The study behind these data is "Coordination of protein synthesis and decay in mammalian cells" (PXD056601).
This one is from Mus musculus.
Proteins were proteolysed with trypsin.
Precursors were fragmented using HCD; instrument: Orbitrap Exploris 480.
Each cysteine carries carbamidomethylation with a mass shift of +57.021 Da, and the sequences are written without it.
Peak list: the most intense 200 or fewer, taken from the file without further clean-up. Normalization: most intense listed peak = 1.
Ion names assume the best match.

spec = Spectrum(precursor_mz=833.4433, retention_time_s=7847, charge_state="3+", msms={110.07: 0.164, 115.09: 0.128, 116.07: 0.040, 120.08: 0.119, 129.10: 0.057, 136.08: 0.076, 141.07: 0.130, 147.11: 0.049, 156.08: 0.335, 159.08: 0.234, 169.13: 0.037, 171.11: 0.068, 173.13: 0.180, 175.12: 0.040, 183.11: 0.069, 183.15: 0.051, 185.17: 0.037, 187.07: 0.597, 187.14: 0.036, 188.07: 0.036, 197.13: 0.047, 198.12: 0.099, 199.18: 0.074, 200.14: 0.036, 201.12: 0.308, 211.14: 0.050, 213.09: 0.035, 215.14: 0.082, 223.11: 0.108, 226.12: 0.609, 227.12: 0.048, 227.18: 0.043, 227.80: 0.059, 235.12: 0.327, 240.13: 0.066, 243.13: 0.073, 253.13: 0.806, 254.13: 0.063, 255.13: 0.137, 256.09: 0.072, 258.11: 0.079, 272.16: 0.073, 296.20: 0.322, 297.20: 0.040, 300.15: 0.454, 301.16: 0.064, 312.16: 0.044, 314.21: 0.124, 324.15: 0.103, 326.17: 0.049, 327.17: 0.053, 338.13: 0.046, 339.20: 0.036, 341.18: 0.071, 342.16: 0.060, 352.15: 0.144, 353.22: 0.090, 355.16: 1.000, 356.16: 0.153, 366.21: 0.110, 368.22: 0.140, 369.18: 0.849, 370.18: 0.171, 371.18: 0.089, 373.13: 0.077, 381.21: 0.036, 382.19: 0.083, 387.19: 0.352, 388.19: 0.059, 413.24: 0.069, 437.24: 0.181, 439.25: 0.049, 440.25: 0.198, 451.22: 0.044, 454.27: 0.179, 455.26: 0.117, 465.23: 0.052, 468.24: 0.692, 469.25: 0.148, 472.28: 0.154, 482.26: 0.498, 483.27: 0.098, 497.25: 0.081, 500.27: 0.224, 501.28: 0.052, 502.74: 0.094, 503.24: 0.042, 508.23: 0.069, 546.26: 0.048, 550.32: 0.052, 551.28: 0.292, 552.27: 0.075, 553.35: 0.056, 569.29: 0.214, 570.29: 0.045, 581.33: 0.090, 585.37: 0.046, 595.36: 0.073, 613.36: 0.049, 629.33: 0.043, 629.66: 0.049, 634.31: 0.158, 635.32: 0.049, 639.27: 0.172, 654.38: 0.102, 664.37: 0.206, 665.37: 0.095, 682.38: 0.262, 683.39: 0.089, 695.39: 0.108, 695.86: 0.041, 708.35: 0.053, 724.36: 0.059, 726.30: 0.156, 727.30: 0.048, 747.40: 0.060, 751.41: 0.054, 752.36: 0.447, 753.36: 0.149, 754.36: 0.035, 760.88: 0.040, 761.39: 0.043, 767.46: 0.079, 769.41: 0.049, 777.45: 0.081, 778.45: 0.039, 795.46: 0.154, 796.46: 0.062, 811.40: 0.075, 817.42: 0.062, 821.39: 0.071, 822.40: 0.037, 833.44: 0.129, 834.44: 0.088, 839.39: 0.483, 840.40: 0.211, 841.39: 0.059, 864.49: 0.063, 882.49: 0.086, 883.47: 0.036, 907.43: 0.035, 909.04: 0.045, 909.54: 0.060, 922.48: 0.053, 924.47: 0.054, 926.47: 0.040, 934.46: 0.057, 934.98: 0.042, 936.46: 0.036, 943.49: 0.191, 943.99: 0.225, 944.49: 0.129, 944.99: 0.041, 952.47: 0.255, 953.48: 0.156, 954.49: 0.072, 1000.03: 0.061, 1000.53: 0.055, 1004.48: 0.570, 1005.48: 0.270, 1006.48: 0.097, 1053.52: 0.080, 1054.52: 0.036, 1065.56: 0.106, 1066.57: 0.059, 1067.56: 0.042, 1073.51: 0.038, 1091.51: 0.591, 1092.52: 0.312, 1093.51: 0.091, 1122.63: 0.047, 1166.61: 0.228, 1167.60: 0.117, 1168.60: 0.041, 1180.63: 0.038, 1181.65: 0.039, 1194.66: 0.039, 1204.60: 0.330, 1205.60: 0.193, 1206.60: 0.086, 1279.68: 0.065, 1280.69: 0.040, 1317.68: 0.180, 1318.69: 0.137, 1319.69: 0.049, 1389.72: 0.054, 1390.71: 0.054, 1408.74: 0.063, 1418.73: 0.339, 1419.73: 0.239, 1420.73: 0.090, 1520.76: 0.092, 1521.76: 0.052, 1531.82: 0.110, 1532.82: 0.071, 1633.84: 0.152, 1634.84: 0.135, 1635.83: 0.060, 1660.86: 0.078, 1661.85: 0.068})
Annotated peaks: y1 156.08 | y2 253.13 | y3 366.21 | y4 497.25 | y5 634.31 | y6 747.40 | y7 907.43 | y8 1004.48 | y8^2 502.74 | y9 1091.51 | y9^2 546.26 | y10 1204.60 | y11 1317.68 | y12 1418.73 | y13 1531.82 | y14 1660.86 | y16^2 943.49 | y17^2 1000.03 | b2 187.07 | b3 300.15 | b4 387.19 | b5 500.27 | b6 613.36 | b11 1181.65 | y2-H2O 235.12 | y9-H2O 1073.51 | y16-NH3^2 934.98 | b4-H2O 369.18 | b5-H2O 482.26 | a2 159.08 | a3 272.16 | a5 472.28 | precursor^3 833.44 | internal LSI-H2O 296.20 | internal LSI 314.21 | internal IPQ 339.20 | internal PQE 355.16 | internal LHM 382.19 | internal IPQE 468.24 | internal PQEIT 569.29 | internal PCLHM 639.27 | internal PQEITL 682.38 | internal PCLHML 752.36 | H immonium 110.07 | b2 M+1 188.07 | internal LSI-H2O M+1 297.20 | b3 M+1 301.16 | internal PQE M+1 356.16 | b4-H2O M+1 370.18 | b4-H2O M+2 371.18 | b4 M+1 388.19 | internal IPQE M+1 469.25 | b5-H2O M+1 483.27 | b5 M+1 501.28 | y8^2 M+1 503.24 | y5 M+1 635.32 | internal PQEITL M+1 683.39 | internal PCLHML M+1 753.36 | internal PCLHML M+2 754.36 | y16^2 M+1 943.99 | y16^2 M+2 944.49 | y16^2 M+3 944.99 | y17^2 M+1 1000.53 | y8 M+1 1005.48 | y8 M+2 1006.48 | y9 M+1 1092.52 | y9 M+2 1093.51 | y10 M+1 1205.60 | y10 M+2 1206.60 | y11 M+1 1318.69 | y11 M+2 1319.69 | y12 M+1 1419.73 | y12 M+2 1420.73 | y13 M+1 1532.82 | y14 M+1 1661.85
First choice: GELSIIPQEITLLSPCLHMLPH
Probability correct: 0.99
PTMs: only the fixed ones | Molecular formula: C112H184N28O32S2 | Mass error: +0.3 ppm | Cleavages seen: 19 of 21 | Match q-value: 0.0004 | From protein: Lysine--tRNA ligase (Kars1, Q99MN1) | Position in protein: 192-213 | Measured neutral mass: 2497.308 Da | Order taken from the database: G1-E2, P7-Q8